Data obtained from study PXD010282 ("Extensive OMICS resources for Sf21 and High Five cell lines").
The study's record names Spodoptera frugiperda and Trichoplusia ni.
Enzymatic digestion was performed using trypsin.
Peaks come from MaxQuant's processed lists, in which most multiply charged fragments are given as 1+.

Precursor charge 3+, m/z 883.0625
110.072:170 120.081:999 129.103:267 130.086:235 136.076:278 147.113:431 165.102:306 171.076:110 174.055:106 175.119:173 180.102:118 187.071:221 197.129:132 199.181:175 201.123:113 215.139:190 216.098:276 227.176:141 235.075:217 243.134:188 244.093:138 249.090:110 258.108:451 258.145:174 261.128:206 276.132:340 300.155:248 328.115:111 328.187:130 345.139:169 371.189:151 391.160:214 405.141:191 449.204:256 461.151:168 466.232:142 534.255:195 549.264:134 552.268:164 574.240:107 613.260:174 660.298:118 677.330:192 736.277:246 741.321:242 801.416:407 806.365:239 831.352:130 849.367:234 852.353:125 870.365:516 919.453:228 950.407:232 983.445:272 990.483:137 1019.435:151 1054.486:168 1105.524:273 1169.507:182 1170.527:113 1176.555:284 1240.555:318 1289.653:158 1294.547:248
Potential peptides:
#1 FQDSEEITSQELADALEQM(ox)W(kyn)EK (confidence 90%)
PTMs: oxidation on M19 and oxidation to kynurenine on W20 | Elemental formula: C112H171N27O45S | Calculated monoisotopic mass: 2646.1643 Da | Mass error: +0.5 ppm | Matched intensity: 72% | Bond coverage: 15 of 21 | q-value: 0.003
Assigned peaks: 147.11 -> y1 | 466.23 -> y3 | 613.26 -> y4 | 741.32 -> y5 | 870.37 -> y6 | 983.45 -> y7 | 1054.49 -> y8 | 1169.51 -> y9 | 1240.56 -> y10 | 677.33 -> y11++ | 276.13 -> b2 | 391.16 -> b3 | 736.28 -> b6 | 849.37 -> b7 | 950.41 -> b8 | 1294.55 -> b11 | 129.10 -> y1-H2O | 130.09 -> y1-NH3 | 258.15 -> y2-H2O | 449.20 -> y3-NH3 | 549.26 -> y4-CH4SO | 806.37 -> y6-CH4SO | 852.35 -> y6-H2O | 919.45 -> y7-CH4SO | 990.48 -> y8-CH4SO | 1176.56 -> y10-CH4SO | 831.35 -> b7-H2O | 1019.44 -> b9-H2O | 187.07 -> int AD | 197.13 -> int IT-H2O | 215.14 -> int IT | 216.10 -> int SQ | 243.13 -> int EI | 244.09 -> int QD | 258.11 -> int QE | 300.16 -> int LAD | 345.14 -> int SQE | 371.19 -> int QEL | 405.14 -> int EQM(ox) | 461.15 -> int DSEE | 120.08 -> immonium F